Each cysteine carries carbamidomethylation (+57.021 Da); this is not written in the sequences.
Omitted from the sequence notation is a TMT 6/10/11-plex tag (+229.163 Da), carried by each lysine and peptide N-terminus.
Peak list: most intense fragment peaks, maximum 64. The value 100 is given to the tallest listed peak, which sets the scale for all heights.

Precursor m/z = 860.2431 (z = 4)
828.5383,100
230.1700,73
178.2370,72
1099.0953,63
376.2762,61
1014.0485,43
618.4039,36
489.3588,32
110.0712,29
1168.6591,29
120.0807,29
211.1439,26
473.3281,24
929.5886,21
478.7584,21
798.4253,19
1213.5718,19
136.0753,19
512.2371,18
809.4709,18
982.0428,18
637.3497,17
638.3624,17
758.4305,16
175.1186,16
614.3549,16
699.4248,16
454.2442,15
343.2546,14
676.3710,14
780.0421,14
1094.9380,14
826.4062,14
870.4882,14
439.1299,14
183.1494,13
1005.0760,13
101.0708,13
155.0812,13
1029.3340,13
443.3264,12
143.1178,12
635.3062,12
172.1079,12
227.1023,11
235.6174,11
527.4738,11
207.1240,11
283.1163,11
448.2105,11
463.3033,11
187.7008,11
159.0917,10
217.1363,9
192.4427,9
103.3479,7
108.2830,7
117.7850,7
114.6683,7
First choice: LHITDM(ox)VLPHLPGLEDLGIQATPLELK
Reliability: 90%
Molecular formula: C151[13C]8H263N35[15N]2O44S
Monoisotopic mass: 3436.9409 Da
Precursor mass error: +0.7 ppm
Matched intensity: 53%
Backbone bonds with an ion: 12 of 26
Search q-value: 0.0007
Source protein: NADH dehydrogenase [ubiquinone] 1 alpha subcomplex subunit 9, mitochondrial (NDUFA9, A0ABI7ZGA4)
Protein's organism: Felis catus
Residues whose order the peaks leave open: H2-D5, V7-L8, P9-L11, P12-D16, L17-G18, I19-A21, P23-L24
Assignments:
imm(Q)	101.07
imm(H)	110.07
int(PG)	155.08
int(LP-CO)	183.15
int(LP)	211.14
tag ion	230.17
b1	343.25
y1	376.28
b6++	478.76
y2	489.36
int(PGLED)	512.24
y3	618.40
b16+++	676.37
b11++	758.43
b5	809.47
y5	828.54
y6	929.59
b16++	1014.05
b18++	1099.10
b8	1168.66

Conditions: The biological source of the sample is Felis catus. Enzymatic digestion was performed using trypsin. The spectra were recorded on Orbitrap Fusion Lumos.